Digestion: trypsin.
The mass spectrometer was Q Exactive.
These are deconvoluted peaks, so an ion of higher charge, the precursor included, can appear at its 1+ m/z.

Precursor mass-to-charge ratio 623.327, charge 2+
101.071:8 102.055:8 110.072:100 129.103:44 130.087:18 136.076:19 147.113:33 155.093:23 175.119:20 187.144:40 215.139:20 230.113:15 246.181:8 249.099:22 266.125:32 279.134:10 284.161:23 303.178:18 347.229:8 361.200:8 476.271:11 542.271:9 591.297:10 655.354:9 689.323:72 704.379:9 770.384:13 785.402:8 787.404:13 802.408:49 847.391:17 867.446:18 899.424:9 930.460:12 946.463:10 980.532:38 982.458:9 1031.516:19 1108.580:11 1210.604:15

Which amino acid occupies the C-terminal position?
R = arginine.

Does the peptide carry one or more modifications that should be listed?
Negative.

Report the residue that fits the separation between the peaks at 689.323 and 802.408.
Gap of 113.085 observed, consistent with residue mass 113.084 for leucine or isoleucine (L/I).

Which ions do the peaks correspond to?
101.071 (Imm-Q); 102.055 (Imm-E); 175.119 (y1); 187.144 (a2); 215.139 (b2); 689.323 (y6); 802.408 (y7); 930.460 (y8); 1031.516 (y9)

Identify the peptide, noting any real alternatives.
#1 TLTQLGEEQAR 99%